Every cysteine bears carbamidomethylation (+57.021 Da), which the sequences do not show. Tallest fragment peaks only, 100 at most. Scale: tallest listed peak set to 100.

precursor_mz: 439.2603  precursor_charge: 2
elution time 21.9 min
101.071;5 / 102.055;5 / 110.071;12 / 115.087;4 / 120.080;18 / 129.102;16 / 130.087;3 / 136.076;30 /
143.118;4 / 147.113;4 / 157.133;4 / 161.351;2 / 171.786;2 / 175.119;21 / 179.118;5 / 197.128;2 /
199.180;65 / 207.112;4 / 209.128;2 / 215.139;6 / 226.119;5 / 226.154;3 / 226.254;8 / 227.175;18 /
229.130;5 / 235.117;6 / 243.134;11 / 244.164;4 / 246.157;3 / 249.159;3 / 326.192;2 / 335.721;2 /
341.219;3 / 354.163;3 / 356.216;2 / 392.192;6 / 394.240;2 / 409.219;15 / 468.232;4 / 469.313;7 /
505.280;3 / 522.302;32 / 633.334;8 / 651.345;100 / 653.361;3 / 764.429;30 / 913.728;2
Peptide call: ILELYAR
Estimated confidence: possible, 50%
Runners-up: LLELYAR - possible, 50%
The sequence fits with Ile and with Leu.
Observed mass: 876.506 Da
Labelled peaks, assuming the first: 175.119 y1, 246.157 y2, 409.219 y3, 522.302 y4, 651.345 y5, 764.429 y6, 227.175 b2, 356.216 b3, 229.130 y2-NH3, 392.192 y3-NH3, 505.280 y4-NH3, 633.334 y5-H2O, 199.180 a2, 215.139 int LE-CO, 243.134 int LE, 102.055 imm(E), 136.076 imm(Y)

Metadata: Digestion: trypsin. The instrument in this experiment was Orbitrap Exploris 480.